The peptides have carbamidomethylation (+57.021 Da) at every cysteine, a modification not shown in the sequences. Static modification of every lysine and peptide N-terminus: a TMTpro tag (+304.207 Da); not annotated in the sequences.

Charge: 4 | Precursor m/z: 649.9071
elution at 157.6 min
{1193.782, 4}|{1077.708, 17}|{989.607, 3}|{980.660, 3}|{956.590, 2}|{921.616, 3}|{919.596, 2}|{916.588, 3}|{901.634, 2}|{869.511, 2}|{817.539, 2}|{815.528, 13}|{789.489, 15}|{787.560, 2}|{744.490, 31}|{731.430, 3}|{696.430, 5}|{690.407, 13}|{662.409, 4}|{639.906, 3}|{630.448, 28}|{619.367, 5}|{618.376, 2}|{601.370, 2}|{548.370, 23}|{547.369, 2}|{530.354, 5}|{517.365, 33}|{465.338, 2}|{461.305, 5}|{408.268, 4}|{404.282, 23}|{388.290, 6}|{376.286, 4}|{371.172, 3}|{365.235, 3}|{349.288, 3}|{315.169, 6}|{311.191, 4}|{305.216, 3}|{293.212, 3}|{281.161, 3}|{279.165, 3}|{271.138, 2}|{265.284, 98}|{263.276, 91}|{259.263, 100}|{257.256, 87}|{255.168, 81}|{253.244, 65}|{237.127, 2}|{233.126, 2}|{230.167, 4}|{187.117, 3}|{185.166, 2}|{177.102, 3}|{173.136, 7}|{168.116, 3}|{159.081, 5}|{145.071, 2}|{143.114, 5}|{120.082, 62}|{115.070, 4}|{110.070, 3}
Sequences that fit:
1) VILNAVSGFLSNPKPK: 99%
Mods: only the fixed ones | Elemental formula: C102[13C]21H205N23[15N]6O30 | Monoisotopic mass: 2595.5934 Da | Precursor mass error: +2.3 ppm | Share of listed intensity explained: 26% | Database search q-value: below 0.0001 | Protein: Torsin (Tor1a, G3IGZ7) | Taxon: Cricetulus griseus | Observed mass: 2595.599 Da
Annotated peaks:
120.082,immonium F
376.286,a1
404.282,b1
517.365,b2
548.370,y2
618.376,y12+++
630.448,b3
639.906,y6++
731.430,internal SNPK
744.490,b4
789.489,y9-H2O++
815.528,b5
980.660,y3

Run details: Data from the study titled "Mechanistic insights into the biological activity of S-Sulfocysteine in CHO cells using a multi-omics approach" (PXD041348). Taxonomy: Cricetulus griseus. Sample conditions: run type: fraction series; strain: CHO-K1 GS; material: cells; extract: tryptic peptides, high pH reversed-phase fraction; fraction: fraction 4. The proteins had been digested by trypsin. The instrument in this experiment was timsTOF Pro.